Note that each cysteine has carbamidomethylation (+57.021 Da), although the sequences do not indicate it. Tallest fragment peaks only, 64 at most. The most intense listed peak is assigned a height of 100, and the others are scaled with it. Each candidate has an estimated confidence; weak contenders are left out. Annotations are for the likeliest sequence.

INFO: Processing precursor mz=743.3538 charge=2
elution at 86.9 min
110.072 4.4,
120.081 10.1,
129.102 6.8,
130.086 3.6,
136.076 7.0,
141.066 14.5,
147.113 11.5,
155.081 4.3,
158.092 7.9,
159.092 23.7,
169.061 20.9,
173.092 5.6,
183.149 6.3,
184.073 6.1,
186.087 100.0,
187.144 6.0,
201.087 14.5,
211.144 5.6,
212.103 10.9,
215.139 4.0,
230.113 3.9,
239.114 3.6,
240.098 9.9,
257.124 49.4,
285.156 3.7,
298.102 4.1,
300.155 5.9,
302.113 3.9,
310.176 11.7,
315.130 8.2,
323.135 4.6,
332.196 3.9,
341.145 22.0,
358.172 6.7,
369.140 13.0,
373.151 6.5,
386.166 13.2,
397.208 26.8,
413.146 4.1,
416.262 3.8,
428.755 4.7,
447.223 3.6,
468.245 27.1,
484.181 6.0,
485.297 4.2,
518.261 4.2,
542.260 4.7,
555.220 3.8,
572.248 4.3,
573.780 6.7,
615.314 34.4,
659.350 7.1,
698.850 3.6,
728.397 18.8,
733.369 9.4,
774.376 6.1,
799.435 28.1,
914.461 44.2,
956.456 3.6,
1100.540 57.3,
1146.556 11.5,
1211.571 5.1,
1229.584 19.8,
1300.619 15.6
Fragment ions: 147.113 = y1, 310.176 = y2, 397.208 = y3, 468.245 = y4, 615.314 = y5, 728.397 = y6, 799.435 = y7, 914.461 = y8, 1100.540 = y9, 1229.584 = y10, 1300.619 = y11, 186.087 = b2, 257.124 = b3, 386.166 = b4, 572.248 = b5, 129.102 = y1-H2O, 130.086 = y1-NH3, 542.260 = y9-NH3++, 1211.571 = y10-H2O, 169.061 = b2-NH3, 239.114 = b3-H2O, 240.098 = b3-NH3, 369.140 = b4-NH3, 555.220 = b5-NH3, 158.092 = a2, 358.172 = a4, 173.092 = internal AE-CO, 201.087 = internal AE, 300.155 = internal DAL, 302.113 = internal WD, 315.130 = internal NAE, 332.196 = internal ALF, 373.151 = internal WDA, 447.223 = internal DALF, 120.081 = imm F, 136.076 = imm Y, 159.092 = imm W
Suggested sequence: ANAEWDALFASYK
Conf.: 0.99
Modifications: none | Theoretical neutral mass: 1484.6936 Da | Mass error: -0.4 ppm | Backbone bonds with an ion: 11 of 12 | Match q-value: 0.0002 | Protein match: Transketolase (A0A0F7SRS6) | Protein positions: 307-319 | Species: Phaffia rhodozyma | Observed mass: 1484.693 Da | Stretches of unproven order: A1-N2

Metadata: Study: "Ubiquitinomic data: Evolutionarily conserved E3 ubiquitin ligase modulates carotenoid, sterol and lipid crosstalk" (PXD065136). The analysed material came from Phaffia rhodozyma. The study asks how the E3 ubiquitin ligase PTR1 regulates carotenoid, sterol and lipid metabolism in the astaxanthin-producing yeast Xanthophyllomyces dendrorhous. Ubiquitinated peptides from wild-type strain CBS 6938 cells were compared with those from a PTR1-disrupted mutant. The sample: strain: CBS 6938; genotype: wild type; material: cells; time: 12 h culture; extract: K-ε-GG ubiquitin remnant peptide enrichment. Protein cleavage by trypsin. Recorded with HCD fragmentation (instrument: Q Exactive HF-X).